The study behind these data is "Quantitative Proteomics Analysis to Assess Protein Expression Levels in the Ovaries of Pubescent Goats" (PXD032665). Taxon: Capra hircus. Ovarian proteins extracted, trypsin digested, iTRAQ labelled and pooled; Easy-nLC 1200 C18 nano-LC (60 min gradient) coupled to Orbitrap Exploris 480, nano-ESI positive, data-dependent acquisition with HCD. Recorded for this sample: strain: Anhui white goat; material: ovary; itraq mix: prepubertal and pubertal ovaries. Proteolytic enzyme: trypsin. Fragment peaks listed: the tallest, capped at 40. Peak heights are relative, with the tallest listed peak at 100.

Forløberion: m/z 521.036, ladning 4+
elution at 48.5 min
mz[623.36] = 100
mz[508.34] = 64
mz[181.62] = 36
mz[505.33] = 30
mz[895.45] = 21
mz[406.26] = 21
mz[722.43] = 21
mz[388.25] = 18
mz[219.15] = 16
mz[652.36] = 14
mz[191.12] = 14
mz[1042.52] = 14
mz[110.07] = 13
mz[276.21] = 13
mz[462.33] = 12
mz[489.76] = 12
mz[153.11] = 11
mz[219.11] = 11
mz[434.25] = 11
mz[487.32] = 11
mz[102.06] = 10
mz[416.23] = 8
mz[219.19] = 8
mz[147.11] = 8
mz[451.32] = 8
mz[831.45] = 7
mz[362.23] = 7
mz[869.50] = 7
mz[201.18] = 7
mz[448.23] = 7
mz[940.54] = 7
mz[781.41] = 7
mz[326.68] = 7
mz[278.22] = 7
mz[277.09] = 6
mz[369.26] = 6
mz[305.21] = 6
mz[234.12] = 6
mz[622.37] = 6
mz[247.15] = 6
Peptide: [iTRAQ8plex]-TVM[Oxidation]ENFVAFVD[Carbamidomethyl]K[iTRAQ8plex]
Confidence: 90%
Modifications: an iTRAQ 8-plex tag on the N-terminus, oxidation on M3, carbamidomethylation on D11 and an iTRAQ 8-plex tag on K12; Calculated mass: 2080.1124 Da; Share of listed intensity explained: 56%; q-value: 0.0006; Neutral mass: 2080.115 Da; Residues whose order the peaks leave open: none
Interpreted peaks: {"imm E": 102.06, "AF-CO internal": 191.12, "AF internal": 219.11, "FV-CO internal": 219.15, "FV internal": 247.15, "M[Oxidation]E internal": 277.09, "whole tag": 305.21, "b1": 406.26, "y1": 451.32, "b2-H2O": 487.32, "b2": 505.33, "y2": 623.36, "b3": 652.36, "y3": 722.43, "b4": 781.41, "b5-CH4SO": 831.45, "y4": 869.50, "b5": 895.45, "y5": 940.54, "b6": 1042.52}